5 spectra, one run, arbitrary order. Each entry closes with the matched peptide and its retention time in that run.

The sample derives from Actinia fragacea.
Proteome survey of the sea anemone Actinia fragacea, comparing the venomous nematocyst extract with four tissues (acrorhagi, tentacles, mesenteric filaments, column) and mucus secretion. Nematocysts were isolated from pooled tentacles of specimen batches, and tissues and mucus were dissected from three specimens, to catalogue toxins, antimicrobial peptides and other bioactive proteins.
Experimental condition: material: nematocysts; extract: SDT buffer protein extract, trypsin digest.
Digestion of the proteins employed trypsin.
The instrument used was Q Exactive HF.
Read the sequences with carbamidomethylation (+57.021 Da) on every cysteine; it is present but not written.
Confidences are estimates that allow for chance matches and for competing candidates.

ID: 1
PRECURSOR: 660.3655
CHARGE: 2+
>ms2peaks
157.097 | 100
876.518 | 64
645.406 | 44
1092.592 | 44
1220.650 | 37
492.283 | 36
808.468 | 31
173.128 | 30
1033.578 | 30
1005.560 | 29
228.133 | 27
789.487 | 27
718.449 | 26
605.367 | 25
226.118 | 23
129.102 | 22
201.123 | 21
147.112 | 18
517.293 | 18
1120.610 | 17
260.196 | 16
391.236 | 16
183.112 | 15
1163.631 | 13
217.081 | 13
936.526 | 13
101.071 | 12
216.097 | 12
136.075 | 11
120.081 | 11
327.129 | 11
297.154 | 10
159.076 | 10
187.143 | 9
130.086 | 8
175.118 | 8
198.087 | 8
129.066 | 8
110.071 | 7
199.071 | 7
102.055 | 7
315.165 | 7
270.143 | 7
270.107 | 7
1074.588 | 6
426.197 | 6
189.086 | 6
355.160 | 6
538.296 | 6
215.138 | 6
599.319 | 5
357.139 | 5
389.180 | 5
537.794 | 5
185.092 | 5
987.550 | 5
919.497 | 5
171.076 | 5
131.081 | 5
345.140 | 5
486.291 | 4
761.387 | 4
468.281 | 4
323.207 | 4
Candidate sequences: {"VGASESALLTMLK": "almost certain, 99%"}
Fragment matches: 101.071 -> GA-CO internal, 102.055 -> imm. E, 129.066 -> GA internal, 129.102 -> a2, 130.086 -> y1-NH3, 131.081 -> AS-CO internal, 147.112 -> y1, 157.097 -> b2, 159.076 -> AS internal, 187.143 -> LT-CO internal, 189.086 -> SE-CO internal, 198.087 -> GAS-H2O internal, 199.071 -> SE-H2O internal, 215.138 -> LT internal, 216.097 -> GAS internal, 217.081 -> SE internal, 228.133 -> b3, 260.196 -> y2, 297.154 -> b4-H2O, 315.165 -> b4, 345.140 -> GASE internal, 391.236 -> y3, 426.197 -> b5-H2O, 492.283 -> y4, 537.794 -> y10-H2O²⁺, 538.296 -> y10-H2O²⁺ iso1, 605.367 -> y5, 718.449 -> y6, 789.487 -> y7, 876.518 -> y8, 987.550 -> y9-H2O, 1005.560 -> y9, 1074.588 -> y10-H2O, 1092.592 -> y10, 1163.631 -> y11, 1220.650 -> y12
RT: 64.0 min

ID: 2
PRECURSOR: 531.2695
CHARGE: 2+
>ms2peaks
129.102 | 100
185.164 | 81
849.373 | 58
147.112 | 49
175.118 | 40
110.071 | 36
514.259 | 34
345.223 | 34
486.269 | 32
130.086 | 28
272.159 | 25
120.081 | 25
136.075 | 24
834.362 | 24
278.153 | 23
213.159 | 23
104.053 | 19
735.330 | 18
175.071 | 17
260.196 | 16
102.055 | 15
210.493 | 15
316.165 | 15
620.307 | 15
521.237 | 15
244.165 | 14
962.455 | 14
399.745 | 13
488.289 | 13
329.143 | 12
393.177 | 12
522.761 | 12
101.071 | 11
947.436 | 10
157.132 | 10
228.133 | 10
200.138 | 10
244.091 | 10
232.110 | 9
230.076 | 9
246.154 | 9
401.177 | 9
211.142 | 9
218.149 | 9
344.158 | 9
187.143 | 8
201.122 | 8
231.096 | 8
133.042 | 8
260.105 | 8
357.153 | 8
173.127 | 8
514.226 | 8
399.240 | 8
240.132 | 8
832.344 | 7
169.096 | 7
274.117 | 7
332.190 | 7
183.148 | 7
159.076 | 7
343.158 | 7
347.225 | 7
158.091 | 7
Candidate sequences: {"VLNDVQDMK": "almost certain, 99%"}
Fragment matches: 101.071 -> imm. Q, 104.053 -> imm. M, 129.102 -> y1-H2O, 130.086 -> y1-NH3, 147.112 -> y1, 185.164 -> a2, 213.159 -> b2, 278.153 -> y2, 329.143 -> NDV internal, 343.158 -> LND internal, 393.177 -> y3, 521.237 -> y4, 620.307 -> y5, 735.330 -> y6, 832.344 -> y7-NH3, 849.373 -> y7, 962.455 -> y8
RT: 26.1 min

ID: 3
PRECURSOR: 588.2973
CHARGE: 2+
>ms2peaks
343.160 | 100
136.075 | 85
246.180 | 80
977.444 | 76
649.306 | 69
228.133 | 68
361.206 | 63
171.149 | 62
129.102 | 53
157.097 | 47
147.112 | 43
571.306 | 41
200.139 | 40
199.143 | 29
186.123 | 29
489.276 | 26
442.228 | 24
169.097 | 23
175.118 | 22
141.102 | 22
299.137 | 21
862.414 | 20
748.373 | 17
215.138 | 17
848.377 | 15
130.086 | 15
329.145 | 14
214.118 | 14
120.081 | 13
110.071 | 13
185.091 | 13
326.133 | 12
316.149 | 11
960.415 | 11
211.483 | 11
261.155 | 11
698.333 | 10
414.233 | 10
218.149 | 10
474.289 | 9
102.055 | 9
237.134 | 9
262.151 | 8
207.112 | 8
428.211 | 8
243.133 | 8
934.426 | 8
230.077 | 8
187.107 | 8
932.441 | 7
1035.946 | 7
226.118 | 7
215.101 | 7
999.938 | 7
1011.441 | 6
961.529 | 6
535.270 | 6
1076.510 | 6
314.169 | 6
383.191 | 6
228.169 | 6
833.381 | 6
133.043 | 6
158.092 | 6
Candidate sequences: {"VVDNVCGAVSR": "almost certain, 99%"}
Fragment matches: 133.043 -> imm. C(cam), 158.092 -> y1-NH3, 171.149 -> a2, 175.118 -> y1, 199.143 -> b2, 228.133 -> GAV internal, 262.151 -> y2, 314.169 -> b3, 316.149 -> y6-H2O²⁺, 329.145 -> VDN internal, 428.211 -> b4, 489.276 -> y5, 649.306 -> y6, 748.373 -> y7, 862.414 -> y8, 960.415 -> y9-NH3, 977.444 -> y9, 1076.510 -> y10
RT: 23.1 min

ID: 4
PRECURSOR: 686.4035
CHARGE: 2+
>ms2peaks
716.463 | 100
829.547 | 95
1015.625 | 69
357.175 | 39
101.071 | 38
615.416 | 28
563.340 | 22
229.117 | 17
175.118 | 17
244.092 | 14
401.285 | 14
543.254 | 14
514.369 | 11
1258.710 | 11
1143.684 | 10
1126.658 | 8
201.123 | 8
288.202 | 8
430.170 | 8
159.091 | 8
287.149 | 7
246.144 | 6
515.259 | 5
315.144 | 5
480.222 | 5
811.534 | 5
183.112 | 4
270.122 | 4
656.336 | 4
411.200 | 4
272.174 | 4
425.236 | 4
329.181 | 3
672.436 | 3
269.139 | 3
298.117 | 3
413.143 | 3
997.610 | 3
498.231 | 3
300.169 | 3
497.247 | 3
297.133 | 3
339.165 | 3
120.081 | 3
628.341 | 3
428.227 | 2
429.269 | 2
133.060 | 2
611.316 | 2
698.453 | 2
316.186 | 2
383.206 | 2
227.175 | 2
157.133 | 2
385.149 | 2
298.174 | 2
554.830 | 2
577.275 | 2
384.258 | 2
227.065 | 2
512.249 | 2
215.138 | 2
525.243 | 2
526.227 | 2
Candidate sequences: {"LDQWLTTILLR": "almost certain, 99%"}
Fragment matches: 101.071 -> imm. Q, 159.091 -> imm. W, 175.118 -> y1, 201.123 -> a2, 215.138 -> LT internal, 227.175 -> IL internal, 229.117 -> b2, 244.092 -> DQ internal, 272.174 -> WL-CO internal, 287.149 -> QW-CO internal, 288.202 -> y2, 298.174 -> LTT-H2O internal, 300.169 -> WL internal, 315.144 -> QW internal, 316.186 -> LTT internal, 329.181 -> a3, 339.165 -> b3-H2O, 357.175 -> b3, 384.258 -> y3-NH3, 401.285 -> y3, 428.227 -> QWL internal, 429.269 -> LTTI internal, 430.170 -> DQW internal, 514.369 -> y4, 515.259 -> a4, 525.243 -> b4-H2O, 526.227 -> b4-NH3, 543.254 -> b4, 563.340 -> y9-H2O²⁺, 615.416 -> y5, 628.341 -> a5, 656.336 -> b5, 698.453 -> y6-H2O, 716.463 -> y6, 811.534 -> y7-H2O, 829.547 -> y7, 997.610 -> y8-H2O, 1015.625 -> y8, 1126.658 -> y9-NH3, 1143.684 -> y9, 1258.710 -> y10
RT: 75.8 min

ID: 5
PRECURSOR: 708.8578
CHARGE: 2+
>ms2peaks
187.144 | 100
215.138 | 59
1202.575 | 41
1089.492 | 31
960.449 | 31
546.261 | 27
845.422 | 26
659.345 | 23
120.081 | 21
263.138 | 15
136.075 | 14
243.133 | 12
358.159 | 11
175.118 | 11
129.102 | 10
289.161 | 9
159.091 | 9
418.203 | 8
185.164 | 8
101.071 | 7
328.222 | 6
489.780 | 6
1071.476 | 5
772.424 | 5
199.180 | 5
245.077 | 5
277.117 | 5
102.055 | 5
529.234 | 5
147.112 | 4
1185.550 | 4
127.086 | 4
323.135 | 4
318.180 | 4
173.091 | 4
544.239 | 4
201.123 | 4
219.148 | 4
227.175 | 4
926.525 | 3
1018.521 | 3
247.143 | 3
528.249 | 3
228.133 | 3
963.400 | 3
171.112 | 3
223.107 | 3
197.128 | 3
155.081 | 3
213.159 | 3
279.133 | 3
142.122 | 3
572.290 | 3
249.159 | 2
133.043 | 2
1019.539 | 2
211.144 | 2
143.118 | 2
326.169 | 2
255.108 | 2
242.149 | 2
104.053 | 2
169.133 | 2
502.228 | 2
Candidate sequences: {"TILEDWIQENR": "almost certain, 99%"}
Fragment matches: 101.071 -> imm. Q, 102.055 -> imm. E, 159.091 -> imm. W, 175.118 -> y1, 187.144 -> a2, 197.128 -> b2-H2O, 199.180 -> IL-CO internal, 215.138 -> b2, 227.175 -> IL internal, 242.149 -> IQ internal, 243.133 -> LE internal, 245.077 -> ED internal, 289.161 -> y2, 328.222 -> b3, 358.159 -> LED internal, 418.203 -> y3, 528.249 -> y4-H2O, 529.234 -> y4-NH3, 544.239 -> LEDW internal, 546.261 -> y4, 572.290 -> b5, 659.345 -> y5, 845.422 -> y6, 960.449 -> y7, 1071.476 -> y8-H2O, 1089.492 -> y8, 1185.550 -> y9-NH3, 1202.575 -> y9
RT: 65.5 min